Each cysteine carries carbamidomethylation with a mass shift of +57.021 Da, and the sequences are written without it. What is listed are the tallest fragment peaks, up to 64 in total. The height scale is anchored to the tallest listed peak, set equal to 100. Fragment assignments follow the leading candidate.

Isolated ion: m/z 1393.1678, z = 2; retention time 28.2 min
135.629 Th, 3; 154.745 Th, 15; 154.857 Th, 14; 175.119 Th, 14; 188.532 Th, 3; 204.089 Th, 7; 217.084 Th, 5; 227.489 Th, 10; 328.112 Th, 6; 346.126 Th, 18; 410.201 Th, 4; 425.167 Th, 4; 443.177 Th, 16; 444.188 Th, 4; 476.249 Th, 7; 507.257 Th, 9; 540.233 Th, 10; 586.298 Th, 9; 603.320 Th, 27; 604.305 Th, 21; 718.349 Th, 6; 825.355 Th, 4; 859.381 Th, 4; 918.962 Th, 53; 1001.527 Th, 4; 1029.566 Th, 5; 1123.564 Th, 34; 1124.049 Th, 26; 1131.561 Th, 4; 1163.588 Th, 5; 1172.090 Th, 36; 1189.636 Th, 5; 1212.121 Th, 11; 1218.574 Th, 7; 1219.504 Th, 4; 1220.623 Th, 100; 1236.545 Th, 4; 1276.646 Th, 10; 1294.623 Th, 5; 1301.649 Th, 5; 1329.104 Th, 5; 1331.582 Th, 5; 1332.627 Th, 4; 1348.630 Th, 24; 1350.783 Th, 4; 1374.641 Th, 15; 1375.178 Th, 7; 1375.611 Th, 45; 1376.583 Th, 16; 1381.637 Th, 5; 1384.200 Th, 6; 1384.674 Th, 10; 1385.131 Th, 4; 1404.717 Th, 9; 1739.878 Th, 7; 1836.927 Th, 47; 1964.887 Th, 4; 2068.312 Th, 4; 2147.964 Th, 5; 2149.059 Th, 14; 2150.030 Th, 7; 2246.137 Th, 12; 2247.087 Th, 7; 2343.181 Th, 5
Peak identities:
ion	m/z
y1+ +R	175.119
y5+	603.320
y6+ +D	718.349
y9+ +GLL	1001.527
y11+ +ST	1189.636
y12+ +S	1276.646
y13+ +Q	1404.717
y16+ +PTH	1739.878
y17+ +P	1836.927
y17++	918.962
y20+ +PSQ	2149.059
y21+ +P	2246.137
y21++	1123.564
y22+ +P	2343.181
y22++	1172.090
y23++ +P	1220.623
b2+ +[Acetyl]-SS	217.084
b3+ +E	346.126
b4+ +P	443.177
b5+ +P	540.233
b13+	1381.637
y5-NH3+	586.298
y22-NH3++	1163.588
y23-NH3++	1212.121
b3-H2O+	328.112
b4-H2O+	425.167
precursor-NH3++	1384.674
int. PPPPS	476.249
int. PPPSQ	507.257
Leading candidate: [Acetyl]-SSEPPPPSQPPTHQSSTGLLDTQQAR
Posterior probability: 99%
Molecular formula: C117H185N35O44; Precursor mass error: -3.7 ppm; Cleavages seen: 14 of 25; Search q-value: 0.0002; Protein match: Calcium regulated heat stable protein 1 (CARHSP1, A0AAA9TBX6); Organism: Bos taurus; Measured neutral mass: 2784.321 Da; Order taken from the database: S1-S2, P7-Q9, P11-H13, S16-T17, G18-L20, T22-A25

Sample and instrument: The sample was sourced from Bos taurus. Experimental condition: strain: Holstein; material: rumen epithelium. Enzyme: trypsin. Note that the data were acquired on Q Exactive HF with HCD fragmentation.